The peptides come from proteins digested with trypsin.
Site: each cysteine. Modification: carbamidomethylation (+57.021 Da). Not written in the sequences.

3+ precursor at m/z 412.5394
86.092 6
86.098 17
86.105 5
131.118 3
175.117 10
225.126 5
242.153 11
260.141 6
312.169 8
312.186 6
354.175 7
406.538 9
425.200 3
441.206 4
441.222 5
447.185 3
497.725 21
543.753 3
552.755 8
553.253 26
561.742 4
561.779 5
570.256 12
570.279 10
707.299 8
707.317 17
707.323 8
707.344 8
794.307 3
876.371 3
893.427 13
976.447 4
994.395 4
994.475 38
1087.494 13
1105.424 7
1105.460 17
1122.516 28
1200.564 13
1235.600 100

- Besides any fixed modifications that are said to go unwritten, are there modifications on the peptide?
  No, none.

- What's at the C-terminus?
  Arginine, i.e. R.

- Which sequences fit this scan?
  {"IQTWHEEHR": "high"}

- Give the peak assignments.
  L/I immonium at 86.098 | y1 at 175.117 | b2-NH3 at 225.126 | b2 at 242.153 | y2 at 312.186 | y5^2+ at 354.175 | parent-H2O^3+ at 406.538 | TWH internal at 425.200 | y3 at 441.222 | y7^2+ at 497.725 | y8-H2O^2+ at 552.755 | y4-NH3 at 553.253 | y8^2+ at 561.742 | y4 at 570.256 | y5 at 707.323 | y6-NH3 at 876.371 | y6 at 893.427 | y7-H2O at 976.447 | y7 at 994.475 | y8-NH3 at 1105.460 | y8 at 1122.516 | parent at 1235.600

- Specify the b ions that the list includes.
  b2.

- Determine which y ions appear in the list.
  y1, y2, y3, y4, y5, y6, y7 and y8.

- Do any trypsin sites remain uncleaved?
  Missed cleavages: none.

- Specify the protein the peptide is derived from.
  FERM domain-containing protein (rdx.S, A0A974DJL7), residues 172 to 180; it is shared, with other genes numbering 3.